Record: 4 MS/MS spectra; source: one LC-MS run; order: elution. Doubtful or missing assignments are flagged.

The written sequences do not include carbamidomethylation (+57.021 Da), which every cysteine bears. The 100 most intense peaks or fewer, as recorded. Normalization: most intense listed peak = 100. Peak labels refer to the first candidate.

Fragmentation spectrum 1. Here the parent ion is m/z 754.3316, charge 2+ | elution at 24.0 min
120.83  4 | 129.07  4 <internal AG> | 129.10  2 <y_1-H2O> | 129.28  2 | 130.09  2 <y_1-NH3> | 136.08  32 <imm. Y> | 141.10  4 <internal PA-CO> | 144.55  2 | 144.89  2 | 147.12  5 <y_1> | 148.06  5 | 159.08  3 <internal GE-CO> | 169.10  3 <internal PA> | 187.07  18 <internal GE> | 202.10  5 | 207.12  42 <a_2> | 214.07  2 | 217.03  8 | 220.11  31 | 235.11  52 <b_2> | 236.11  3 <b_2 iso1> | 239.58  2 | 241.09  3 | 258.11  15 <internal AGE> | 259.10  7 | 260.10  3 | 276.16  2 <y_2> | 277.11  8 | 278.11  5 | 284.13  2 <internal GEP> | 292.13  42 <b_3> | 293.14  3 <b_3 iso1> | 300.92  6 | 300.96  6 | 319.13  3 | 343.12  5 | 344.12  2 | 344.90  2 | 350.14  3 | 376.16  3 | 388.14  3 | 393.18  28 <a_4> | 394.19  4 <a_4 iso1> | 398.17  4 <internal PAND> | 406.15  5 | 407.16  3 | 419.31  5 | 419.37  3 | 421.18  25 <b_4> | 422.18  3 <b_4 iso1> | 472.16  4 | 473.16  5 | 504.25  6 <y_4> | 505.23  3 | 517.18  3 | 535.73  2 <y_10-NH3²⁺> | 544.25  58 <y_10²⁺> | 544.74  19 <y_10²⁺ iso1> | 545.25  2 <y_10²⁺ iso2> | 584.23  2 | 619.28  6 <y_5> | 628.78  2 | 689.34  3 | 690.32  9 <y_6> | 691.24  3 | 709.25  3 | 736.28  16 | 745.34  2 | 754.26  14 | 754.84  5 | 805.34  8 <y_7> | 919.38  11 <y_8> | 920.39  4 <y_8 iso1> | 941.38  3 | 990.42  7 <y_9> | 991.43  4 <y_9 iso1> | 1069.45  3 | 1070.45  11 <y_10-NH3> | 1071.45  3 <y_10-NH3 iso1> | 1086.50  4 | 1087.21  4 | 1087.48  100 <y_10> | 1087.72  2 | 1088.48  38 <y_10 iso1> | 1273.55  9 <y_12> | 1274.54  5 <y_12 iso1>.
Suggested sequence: YAGEPANDAN[+0.9840]NNEK (likely, 65%); else YAGEPANDANN[+0.9840]NEK (long shot, 20%); else YAGEPANDANNN[+0.9840]EK (long shot, 10%)
The fragments leave the site open.
Source protein: dITP/XTP pyrophosphatase (rdgB, A0A1D2L735)
Measured neutral mass: 1506.649 Da

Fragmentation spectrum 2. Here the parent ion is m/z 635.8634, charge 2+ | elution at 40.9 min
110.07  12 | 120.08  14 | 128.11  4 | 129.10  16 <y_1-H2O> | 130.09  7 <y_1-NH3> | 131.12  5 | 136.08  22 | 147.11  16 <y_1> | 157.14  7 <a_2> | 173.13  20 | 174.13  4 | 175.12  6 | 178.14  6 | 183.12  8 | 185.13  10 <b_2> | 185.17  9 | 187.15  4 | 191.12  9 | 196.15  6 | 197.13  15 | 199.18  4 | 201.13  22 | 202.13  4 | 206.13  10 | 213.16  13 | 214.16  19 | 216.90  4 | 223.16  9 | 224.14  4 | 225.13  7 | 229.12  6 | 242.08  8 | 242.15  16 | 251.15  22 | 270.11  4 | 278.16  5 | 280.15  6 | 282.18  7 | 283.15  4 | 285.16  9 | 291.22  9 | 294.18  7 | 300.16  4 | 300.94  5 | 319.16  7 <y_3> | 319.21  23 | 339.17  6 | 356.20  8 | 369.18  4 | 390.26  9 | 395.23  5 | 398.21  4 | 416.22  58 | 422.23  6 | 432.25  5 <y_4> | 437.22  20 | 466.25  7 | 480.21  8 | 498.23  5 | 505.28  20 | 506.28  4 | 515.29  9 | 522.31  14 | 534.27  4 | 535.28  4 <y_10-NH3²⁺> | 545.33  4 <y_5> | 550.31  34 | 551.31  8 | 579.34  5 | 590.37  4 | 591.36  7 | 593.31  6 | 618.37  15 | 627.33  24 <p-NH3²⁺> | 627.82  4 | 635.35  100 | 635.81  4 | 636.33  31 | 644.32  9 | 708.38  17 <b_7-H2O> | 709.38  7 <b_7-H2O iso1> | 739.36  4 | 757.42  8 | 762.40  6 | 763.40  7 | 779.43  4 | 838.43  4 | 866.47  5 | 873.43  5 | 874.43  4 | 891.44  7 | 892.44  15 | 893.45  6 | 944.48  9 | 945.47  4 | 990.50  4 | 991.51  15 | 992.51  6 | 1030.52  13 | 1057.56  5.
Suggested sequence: IAENQAVILN[+0.9840]GK (likely, 80%)
Measured neutral mass: 1269.712 Da

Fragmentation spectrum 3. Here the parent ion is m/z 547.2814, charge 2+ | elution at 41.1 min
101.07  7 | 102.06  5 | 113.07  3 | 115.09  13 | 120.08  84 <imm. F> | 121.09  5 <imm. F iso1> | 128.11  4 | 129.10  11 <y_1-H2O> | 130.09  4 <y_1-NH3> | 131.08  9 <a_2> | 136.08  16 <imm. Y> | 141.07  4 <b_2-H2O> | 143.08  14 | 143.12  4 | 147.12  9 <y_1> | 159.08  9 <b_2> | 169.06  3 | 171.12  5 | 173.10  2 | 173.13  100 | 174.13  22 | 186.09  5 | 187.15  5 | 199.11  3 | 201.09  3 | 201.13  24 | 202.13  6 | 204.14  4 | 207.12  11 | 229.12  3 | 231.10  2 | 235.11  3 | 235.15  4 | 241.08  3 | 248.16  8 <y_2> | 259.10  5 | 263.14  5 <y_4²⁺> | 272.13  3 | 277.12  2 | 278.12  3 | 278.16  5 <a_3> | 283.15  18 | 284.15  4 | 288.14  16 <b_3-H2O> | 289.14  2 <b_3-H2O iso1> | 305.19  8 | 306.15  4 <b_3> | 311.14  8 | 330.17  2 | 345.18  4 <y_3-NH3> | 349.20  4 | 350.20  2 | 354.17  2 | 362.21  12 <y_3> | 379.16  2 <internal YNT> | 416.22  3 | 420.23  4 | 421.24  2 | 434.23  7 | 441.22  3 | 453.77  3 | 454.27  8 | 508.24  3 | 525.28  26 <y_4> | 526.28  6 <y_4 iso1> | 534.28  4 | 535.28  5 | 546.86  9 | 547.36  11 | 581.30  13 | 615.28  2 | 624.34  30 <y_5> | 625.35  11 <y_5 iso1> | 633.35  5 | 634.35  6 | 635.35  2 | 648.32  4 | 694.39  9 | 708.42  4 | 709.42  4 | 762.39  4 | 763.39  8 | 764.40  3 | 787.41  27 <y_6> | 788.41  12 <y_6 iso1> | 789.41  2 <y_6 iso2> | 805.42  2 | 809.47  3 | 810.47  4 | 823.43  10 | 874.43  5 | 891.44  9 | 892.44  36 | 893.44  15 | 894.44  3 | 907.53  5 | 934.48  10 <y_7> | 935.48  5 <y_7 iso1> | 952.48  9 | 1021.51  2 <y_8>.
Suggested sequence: ASFYVYNTK selected as M+1 (near certain, 99%)
Elemental formula: C52H73N11O15
Explained intensity: 38%
Source protein: Cysteine desulfurase (sufS, A0A1D2JWC2)
Measured neutral mass: 1092.548 Da (M+1 peak)

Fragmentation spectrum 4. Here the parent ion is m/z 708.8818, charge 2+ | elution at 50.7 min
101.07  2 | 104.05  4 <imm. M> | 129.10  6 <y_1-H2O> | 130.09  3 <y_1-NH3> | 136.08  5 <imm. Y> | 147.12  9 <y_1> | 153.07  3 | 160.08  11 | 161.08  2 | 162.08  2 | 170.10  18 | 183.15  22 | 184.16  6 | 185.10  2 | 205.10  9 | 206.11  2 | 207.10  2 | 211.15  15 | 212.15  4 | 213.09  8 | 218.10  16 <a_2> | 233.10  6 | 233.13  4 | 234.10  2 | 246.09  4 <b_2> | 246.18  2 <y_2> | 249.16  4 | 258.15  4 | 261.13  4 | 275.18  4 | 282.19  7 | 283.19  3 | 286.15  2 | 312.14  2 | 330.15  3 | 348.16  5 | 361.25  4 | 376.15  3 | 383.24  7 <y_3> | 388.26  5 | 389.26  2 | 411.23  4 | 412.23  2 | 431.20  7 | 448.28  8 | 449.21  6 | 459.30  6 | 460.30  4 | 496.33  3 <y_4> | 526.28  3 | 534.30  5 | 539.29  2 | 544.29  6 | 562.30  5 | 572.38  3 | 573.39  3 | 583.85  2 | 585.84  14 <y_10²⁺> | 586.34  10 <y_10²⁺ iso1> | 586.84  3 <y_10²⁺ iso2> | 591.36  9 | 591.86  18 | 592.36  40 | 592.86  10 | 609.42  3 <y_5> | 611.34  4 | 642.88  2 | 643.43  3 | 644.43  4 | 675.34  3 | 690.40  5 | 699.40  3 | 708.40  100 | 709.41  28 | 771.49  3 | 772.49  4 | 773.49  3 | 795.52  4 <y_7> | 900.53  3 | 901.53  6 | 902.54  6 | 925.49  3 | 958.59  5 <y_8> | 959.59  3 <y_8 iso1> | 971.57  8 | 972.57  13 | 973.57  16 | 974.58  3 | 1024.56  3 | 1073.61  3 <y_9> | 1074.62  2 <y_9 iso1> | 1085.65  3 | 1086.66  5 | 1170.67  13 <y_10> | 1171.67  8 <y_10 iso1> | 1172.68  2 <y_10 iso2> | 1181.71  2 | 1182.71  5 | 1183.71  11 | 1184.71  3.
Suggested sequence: NMPDYSVLIHVK selected as M+1 (near certain, 99%)
Elemental formula: C64H102N16O18S
Explained intensity: 18%
Source protein: acylphosphatase (acyP, A0A1D2LZE8)
Measured neutral mass: 1415.749 Da (M+1 peak)

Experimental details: The sample was digested using trypsin. Tandem mass spectra were obtained on Q Exactive HF-X by means of HCD fragmentation.